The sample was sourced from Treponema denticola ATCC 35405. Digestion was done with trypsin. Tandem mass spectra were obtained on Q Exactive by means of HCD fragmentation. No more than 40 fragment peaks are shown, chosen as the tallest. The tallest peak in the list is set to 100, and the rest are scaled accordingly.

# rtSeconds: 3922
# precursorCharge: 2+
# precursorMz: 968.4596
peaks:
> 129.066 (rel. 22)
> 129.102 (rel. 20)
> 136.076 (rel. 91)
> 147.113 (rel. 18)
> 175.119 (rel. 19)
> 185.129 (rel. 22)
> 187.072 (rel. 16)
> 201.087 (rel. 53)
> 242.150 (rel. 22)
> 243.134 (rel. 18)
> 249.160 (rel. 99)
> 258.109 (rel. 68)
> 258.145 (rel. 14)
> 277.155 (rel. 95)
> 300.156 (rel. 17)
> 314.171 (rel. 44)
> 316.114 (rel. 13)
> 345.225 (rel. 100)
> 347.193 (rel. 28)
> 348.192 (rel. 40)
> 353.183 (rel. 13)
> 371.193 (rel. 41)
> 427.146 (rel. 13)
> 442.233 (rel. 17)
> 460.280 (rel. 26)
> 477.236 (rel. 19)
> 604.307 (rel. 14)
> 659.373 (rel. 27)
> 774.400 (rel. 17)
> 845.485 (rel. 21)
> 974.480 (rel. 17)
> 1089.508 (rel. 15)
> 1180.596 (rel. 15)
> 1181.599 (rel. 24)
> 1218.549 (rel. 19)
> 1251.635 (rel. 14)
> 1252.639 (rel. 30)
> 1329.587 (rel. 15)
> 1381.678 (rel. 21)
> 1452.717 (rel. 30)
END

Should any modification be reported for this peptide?
The answer is no.

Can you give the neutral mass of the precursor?
By the relation M = (m/z − 1.00728) × 2, M is 1934.905 Da.

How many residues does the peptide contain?
Residue count: 17.

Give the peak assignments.
147.113 → y1 +K
347.193 → y3 +AE
460.280 → y4 +L
659.373 → y6 +AQ
774.400 → y7 +D
974.480 → y9 +AE
1089.508 → y10 +D
1218.549 → y11 +E
277.155 → b2 +YL
348.192 → b3 +A
477.236 → b4 +E
129.102 → y1-H2O
258.145 → y2-H2O
1329.587 → y12-NH3
249.160 → a2
185.129 → int LA
187.072 → int DA
201.087 → int AE
242.150 → int LQ
243.134 → int EL
258.109 → int QE
314.171 → int LAE
316.114 → int EDA
353.183 → int ELQ-H2O
371.193 → int ELQ
442.233 → int AELQ
136.076 → imm. Y

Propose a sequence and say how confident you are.
YLAELQEDAEDAQLAEK
Probability correct: 99%
Other candidates: none close

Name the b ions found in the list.
b2, b3 and b4.